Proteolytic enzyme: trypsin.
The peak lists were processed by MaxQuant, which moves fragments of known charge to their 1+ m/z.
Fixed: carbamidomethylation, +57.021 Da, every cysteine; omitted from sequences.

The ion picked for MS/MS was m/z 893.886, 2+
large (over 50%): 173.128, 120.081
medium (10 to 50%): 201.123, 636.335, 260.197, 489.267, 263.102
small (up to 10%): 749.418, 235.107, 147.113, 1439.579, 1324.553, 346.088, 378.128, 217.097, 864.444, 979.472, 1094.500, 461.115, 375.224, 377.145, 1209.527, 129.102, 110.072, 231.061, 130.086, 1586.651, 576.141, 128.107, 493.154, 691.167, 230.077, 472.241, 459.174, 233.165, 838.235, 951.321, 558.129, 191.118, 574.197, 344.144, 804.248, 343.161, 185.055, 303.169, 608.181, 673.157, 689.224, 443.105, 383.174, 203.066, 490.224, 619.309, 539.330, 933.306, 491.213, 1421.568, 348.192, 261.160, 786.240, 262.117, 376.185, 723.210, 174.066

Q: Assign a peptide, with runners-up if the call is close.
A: SIFDDDDDDLFNDLK
How sure: very strong

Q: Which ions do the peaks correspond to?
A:
120.081 → F immonium
129.102 → y1-18
130.086 → y1-17
147.113 → y1
173.128 → a2
201.123 → b2
203.066 → int(DD-28)
230.077 → int(ND)
231.061 → int(DD)
233.165 → int(IF-28)
235.107 → int(FD-28)
260.197 → y2
261.160 → int(IF)
262.117 → int(FN)
263.102 → int(FD)
343.161 → int(NDL)
344.144 → int(DDL)
346.088 → int(DDD)
348.192 → b3
375.224 → y3
376.185 → int(IFD)
377.145 → int(FND)
378.128 → int(FDD)
459.174 → int(DDDL)
461.115 → int(DDDD)
472.241 → y4-17
489.267 → y4
491.213 → int(IFDD)
493.154 → int(FDDD)
619.309 → y5-17
636.335 → y5
749.418 → y6
864.444 → y7
979.472 → y8
1094.500 → y9
1209.527 → y10
1324.553 → y11
1421.568 → y12-18
1439.579 → y12
1586.651 → y13

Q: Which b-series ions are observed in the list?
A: b2 and b3.

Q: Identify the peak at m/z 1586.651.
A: What appears at m/z 1586.651 is y13, namely the last 13 residues (FDDDDDDLFNDLK), charge 1+.

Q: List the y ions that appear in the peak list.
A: y1, y2, y3, y4, y5, y6, y7, y8, y9, y10, y11, y12 and y13.